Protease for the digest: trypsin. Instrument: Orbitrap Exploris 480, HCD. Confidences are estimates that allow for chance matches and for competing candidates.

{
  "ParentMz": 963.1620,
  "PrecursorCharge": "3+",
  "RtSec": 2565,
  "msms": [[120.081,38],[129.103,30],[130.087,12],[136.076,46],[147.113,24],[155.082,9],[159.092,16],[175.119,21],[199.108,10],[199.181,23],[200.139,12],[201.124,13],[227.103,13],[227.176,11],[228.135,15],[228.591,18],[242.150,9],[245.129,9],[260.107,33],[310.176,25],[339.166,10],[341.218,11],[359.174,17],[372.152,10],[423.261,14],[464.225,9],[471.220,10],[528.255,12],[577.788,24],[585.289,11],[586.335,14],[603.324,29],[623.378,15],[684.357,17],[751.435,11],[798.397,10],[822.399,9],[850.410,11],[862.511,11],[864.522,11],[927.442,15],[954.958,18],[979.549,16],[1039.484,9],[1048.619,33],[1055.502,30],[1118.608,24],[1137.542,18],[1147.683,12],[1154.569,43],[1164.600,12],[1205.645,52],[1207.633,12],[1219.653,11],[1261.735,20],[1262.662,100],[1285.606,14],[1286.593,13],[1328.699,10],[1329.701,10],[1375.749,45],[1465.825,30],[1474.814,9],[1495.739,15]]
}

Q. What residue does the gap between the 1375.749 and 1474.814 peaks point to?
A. Observed 99.065, residue mass 99.068, matched to valine (V).

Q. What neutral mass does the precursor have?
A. Multiplying (m/z − 1.00728) by 3 gives a neutral mass of 2886.464 Da.

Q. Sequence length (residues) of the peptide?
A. The peptide is 25 residues long.

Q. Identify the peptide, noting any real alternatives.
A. LINEDVNEQVMQVLGPEDLQSIIYK [confident, 99%]

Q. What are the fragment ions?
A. 1262.662 (y11) | 1205.645 (y10) | 136.076 (imm Y) | 1375.749 (y12) | 1154.569 (b10) | 260.107 (int. MQ) | 1055.502 (b9) | 129.103 (y1-H2O) | 603.324 (y10++) | 310.176 (y2) | 147.113 (y1) | 199.181 (a2) | 1137.542 (b10-NH3) | 359.174 (int. QVM) | 684.357 (b6) | 979.549 (y8) | 927.442 (b8) | 228.135 (int. IN) | 623.378 (y5) | 1285.606 (b11) | 423.261 (y3) | 201.124 (int. SI) | 227.103 (int. PE) | 200.139 (int. IN-CO) | 130.087 (y1-NH3) | 227.176 (b2) | 864.522 (y7) | 341.218 (b3) | 751.435 (y6) | 585.289 (b5) | 199.108 (int. PE-CO) | 372.152 (int. NEQ) | 471.220 (int. VNEQ) | 798.397 (b7) | 155.082 (int. GP) | 1474.814 (y13) | 242.150 (int. LQ)

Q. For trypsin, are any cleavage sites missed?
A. No, none.